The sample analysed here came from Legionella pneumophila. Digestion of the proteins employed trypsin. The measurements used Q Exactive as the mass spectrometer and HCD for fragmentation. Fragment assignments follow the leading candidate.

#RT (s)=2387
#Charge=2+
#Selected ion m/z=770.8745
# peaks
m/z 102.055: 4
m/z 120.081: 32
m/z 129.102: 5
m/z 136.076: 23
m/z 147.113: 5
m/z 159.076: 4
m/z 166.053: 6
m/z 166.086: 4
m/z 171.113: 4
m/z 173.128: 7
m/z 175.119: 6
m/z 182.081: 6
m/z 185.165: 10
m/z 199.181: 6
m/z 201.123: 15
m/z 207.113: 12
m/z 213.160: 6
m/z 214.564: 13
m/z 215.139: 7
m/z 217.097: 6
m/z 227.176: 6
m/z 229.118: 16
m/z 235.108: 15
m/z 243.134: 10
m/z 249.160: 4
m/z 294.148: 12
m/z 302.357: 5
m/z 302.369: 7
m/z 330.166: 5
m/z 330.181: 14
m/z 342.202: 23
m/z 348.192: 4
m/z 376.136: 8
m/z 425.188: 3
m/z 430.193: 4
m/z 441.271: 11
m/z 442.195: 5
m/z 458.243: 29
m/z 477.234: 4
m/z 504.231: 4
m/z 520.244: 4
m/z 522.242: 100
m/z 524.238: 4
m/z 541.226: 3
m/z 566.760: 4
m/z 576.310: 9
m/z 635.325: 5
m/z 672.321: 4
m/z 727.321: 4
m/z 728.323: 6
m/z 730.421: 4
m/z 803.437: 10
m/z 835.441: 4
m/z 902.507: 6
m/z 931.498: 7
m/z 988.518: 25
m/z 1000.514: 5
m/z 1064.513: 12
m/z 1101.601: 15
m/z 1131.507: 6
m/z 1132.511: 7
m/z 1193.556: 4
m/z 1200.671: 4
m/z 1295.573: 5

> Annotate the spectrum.
y1 +K	147.113
y2 +M[Oxidation]	294.148
y3 +M	425.188
y4 +P	522.242
y5 +I	635.325
y7 +SL	835.441
y10 +GGD	1064.513
y11 +E	1193.556
b2 +FS	235.108
b3 +L	348.192
b4 +E	477.234
y1-H2O	129.102
y4-CH4SO	458.243
y4-H2O	504.231
y10-CH4SO	1000.514
b2-H2O	217.097
b3-H2O	330.181
a2	207.113
internal SLE	330.166
internal PMM[Oxidation]	376.136
immonium E	102.055
immonium F	120.081

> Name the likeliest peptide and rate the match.
FSLEGGDSLIPMM[Oxidation]K 0.95

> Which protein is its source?
2-oxoglutarate dehydrogenase E1 component (JBK99_07415, A0AAN5Q0B1), residues 233 to 246 (other genes whose proteins hold it: 4).

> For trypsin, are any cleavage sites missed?
Missed sites: 0.

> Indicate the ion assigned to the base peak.
Ion y4 is the peak at m/z 522.242: the last 4 residues (PMMK), charge 1+.